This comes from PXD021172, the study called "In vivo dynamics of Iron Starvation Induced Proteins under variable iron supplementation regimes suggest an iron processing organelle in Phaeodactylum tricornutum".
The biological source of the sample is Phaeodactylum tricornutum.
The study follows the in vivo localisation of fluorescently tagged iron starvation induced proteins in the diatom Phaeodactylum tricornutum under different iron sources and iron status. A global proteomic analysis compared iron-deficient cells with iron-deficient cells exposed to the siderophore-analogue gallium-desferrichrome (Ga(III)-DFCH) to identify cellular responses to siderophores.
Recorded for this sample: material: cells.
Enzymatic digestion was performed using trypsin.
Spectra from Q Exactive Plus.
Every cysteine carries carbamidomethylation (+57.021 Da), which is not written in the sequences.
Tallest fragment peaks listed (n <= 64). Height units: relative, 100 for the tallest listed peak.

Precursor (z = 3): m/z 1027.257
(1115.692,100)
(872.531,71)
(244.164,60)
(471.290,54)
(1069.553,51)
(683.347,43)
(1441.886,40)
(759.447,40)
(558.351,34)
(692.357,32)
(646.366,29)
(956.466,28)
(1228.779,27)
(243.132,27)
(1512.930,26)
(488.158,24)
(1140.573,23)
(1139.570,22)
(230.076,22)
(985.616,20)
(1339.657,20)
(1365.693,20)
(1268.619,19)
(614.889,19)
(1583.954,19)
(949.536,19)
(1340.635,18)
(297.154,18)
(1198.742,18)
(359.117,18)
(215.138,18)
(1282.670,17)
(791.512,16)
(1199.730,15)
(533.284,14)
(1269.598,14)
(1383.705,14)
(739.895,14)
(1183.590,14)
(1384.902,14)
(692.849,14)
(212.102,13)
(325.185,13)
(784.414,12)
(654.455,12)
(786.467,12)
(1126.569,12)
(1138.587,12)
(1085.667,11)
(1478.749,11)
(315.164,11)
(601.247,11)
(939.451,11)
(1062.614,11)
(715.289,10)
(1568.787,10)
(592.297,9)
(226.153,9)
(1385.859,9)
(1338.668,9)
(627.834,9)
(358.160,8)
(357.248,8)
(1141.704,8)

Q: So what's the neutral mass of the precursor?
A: 3078.749 Da, the result of (m/z minus 1.00728) times 3.

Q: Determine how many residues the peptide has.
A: Peptide length = 30 residues.

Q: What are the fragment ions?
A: 212.102 (int. PN), 215.138 (int. TI), 226.153 (y2-H2O), 230.076 (b2), 243.132 (int. EL), 244.164 (y2), 315.164 (int. GGVT), 325.185 (int. LPN), 357.248 (y3), 359.117 (b3), 488.158 (b4), 533.284 (int. PNIHA), 558.351 (y10^2), 592.297 (b11^2), 601.247 (b5), 614.889 (y11^2), 646.366 (int. PNIHAI), 654.455 (y6), 683.347 (b13-H2O^2), 692.357 (b13^2), 715.289 (b6), 739.895 (b14-H2O^2), 784.414 (b15^2), 791.512 (y7), 939.451 (b8-NH3), 956.466 (b8), 1069.553 (b9), 1115.692 (y10), 1126.569 (b10), 1183.590 (b11), 1228.779 (y11), 1282.670 (b12), 1365.693 (b13-H2O), 1383.705 (b13), 1441.886 (y14), 1512.930 (y15), 1583.954 (y16)

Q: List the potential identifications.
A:
#1 NDEELNKLLGGVTIAAGGVLPNIHAILLPK 99%

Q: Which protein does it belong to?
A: Histone H2A (PTTT1_LOCUS54845, A0A8J9X9J9), residues 91 to 120.

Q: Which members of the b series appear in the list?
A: b2, b3, b4, b5, b6, b8, b9, b10, b11, b12, b13 and b15.

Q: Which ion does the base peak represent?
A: Peak m/z 1115.692 -> y10: the last 10 residues (PNIHAILLPK), charge 1+.

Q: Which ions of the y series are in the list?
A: y2, y3, y6, y7, y10, y11, y14, y15 and y16.